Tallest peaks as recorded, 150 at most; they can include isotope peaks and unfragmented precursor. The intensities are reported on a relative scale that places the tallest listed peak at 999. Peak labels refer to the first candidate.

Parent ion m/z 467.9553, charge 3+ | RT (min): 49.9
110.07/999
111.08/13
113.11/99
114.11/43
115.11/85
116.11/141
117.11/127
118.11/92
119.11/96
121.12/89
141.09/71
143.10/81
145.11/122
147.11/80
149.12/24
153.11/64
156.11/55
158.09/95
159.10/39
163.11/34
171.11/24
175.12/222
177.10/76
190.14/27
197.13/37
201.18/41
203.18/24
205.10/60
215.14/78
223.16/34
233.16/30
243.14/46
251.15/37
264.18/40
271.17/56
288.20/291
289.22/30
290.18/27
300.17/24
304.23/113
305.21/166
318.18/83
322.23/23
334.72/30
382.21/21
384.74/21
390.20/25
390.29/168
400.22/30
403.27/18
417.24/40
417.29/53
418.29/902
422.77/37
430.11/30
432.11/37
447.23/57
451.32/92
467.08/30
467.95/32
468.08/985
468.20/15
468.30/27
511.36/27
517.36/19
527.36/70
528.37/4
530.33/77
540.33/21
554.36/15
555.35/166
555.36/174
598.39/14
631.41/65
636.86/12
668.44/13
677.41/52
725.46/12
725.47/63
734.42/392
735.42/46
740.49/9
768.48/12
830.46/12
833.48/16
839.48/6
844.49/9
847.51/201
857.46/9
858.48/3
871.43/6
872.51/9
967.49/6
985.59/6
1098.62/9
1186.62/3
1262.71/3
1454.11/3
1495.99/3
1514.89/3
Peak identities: y_1 at 175.12; y_2 at 288.20; y_3 at 417.24; y_4 at 530.33; y_5 at 677.41; y_6 at 734.42; y_7 at 847.51; b_1 at 418.29; b_2 at 555.35; b_3 at 668.44; b_3++ at 334.72; b_4 at 725.46; y_1-NH3 at 158.09; y_2-NH3 at 271.17; y_3-NH3 at 400.22; y_7-NH3 at 830.46; a_1 at 390.29; a_2 at 527.36; p+++ at 467.95; internal GF-CO at 177.10; internal GF at 205.10; internal LGF at 318.18; internal GFIE at 447.23; immonium H at 110.07; intact tag at 305.21; reporter at 113.11; reporter at 114.11; reporter at 115.11; reporter at 116.11; reporter at 117.11; reporter at 118.11; reporter at 119.11; reporter at 121.12; immonium H iso1 at 111.08; a_2 iso1 at 528.37; y_6 iso1 at 735.42
Top candidate: [iTRAQ8plex]-LHLGFIEIR, 99%
Calculated monoisotopic mass: 1400.8447 Da
Precursor mass error: -0.4 ppm
Intensity explained: 62%
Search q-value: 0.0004
Protein match: Putative RNA-binding protein Luc7-like 2 (LUC7L2, Q9Y383)
Species: Homo sapiens
Precursor neutral mass: 1400.844 Da

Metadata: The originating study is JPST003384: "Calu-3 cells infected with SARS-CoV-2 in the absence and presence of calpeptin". Species: Homo sapiens. Recorded for this sample: strain: Calu-3; material: cells. The enzyme used for digestion was trypsin. Data were collected on TripleTOF 5600.